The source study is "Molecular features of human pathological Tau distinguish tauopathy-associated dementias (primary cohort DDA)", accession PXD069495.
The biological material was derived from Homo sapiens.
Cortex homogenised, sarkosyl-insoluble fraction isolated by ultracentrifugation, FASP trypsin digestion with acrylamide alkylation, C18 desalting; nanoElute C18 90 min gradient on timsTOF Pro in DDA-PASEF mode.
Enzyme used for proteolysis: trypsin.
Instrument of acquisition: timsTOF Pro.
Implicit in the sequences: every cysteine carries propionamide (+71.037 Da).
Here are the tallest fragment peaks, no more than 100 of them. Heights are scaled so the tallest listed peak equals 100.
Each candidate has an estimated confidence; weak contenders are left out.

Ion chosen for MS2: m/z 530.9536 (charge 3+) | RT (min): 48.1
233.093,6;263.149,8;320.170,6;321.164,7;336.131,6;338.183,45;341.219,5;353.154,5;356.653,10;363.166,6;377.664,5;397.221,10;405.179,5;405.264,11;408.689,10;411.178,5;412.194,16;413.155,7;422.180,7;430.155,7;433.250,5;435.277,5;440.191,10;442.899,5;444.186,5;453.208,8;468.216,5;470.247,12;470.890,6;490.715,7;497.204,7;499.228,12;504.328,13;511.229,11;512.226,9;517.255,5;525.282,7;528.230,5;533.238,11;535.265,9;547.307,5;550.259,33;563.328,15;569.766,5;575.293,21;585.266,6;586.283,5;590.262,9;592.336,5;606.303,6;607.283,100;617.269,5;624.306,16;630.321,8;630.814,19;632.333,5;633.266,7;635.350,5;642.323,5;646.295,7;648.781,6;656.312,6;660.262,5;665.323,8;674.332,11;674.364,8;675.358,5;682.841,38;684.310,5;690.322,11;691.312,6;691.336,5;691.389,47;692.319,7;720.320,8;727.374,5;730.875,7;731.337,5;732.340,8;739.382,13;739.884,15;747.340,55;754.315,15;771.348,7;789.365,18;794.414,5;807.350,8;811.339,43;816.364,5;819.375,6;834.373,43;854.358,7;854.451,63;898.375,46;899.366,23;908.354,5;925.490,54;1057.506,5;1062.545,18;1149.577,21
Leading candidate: LLSQSHAYQQFLR
Conf.: very high
Error: +4.7 ppm | Intensity explained: 30% | Bond coverage: 9 of 12 | Peptide ends: one end was not made by the enzyme | Residues whose order the peaks leave open: S3-Q4, F11-R13
Ion assignments: 363.166 [int AYQ] | 435.277 [y3] | 440.191 [int SQSH] | 525.282 [prec-NH3^3] | 563.328 [y4] | 575.293 [y9^2] | 630.321 [y10-H2O^2] | 630.814 [y10-NH3^2] | 674.332 [y11-NH3^2] | 674.364 [y5-NH3] | 682.841 [y11^2] | 691.389 [y5] | 730.875 [y12-NH3^2] | 739.382 [y12^2] | 739.884 [y12^2 13C] | 854.451 [y6] | 925.490 [y7] | 1062.545 [y8] | 1149.577 [y9]